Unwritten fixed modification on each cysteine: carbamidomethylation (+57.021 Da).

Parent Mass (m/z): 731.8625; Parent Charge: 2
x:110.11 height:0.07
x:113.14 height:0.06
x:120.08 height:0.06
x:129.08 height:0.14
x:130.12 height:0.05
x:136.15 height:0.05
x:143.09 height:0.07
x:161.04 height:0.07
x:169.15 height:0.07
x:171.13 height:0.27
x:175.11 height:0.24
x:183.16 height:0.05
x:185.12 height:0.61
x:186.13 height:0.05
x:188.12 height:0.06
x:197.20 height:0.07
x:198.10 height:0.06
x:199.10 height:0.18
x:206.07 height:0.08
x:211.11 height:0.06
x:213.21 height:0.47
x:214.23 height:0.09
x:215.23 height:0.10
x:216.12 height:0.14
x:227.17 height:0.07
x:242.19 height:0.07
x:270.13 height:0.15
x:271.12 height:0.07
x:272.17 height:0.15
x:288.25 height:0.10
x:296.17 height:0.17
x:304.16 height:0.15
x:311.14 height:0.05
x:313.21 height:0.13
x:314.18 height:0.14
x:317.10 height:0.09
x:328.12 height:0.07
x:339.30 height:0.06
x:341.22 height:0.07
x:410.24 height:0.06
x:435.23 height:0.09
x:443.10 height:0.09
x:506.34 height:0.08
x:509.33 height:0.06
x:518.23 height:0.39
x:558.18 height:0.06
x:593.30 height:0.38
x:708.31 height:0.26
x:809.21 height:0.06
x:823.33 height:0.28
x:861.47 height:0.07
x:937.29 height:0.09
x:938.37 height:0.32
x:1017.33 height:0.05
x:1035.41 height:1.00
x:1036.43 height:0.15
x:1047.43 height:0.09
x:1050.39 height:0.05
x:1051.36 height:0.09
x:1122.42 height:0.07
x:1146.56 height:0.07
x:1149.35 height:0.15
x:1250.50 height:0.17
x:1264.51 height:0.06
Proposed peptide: VLTNPDDDSAFLR
Confidence: 0.99
Calculated mass: 1461.7100 Da
Mass error: +0.3 ppm
Bonds covered: 11 of 12
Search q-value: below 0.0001
Neutral mass: 1461.710 Da
What each peak is:
120.08  imm. F
175.11  y(1)+
185.12  a(2)+
213.21  b(2)+
270.13  y(2)-H2O+
288.25  y(2)+
296.17  b(3)-H2O+
314.18  b(3)+
410.24  b(4)-H2O+
435.23  y(3)+
506.34  y(4)+
518.23  y(9)++
593.30  y(5)+
708.31  y(6)+
823.33  y(7)+
938.37  y(8)+
1017.33  y(9)-H2O+
1035.41  y(9)+
1036.43  y(9)+ isotope
1149.35  y(10)+
1250.50  y(11)+

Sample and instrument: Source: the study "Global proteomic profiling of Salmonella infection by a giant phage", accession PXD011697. The sample analysed here came from Salmonella phage SPN3US. Recorded for this sample: material: cells; medium: M9CA medium with glucose. Cleavage enzyme: trypsin. Note that the instrument was Orbitrap Fusion Lumos. MS2 resolution: low (0.5 m/z tolerance).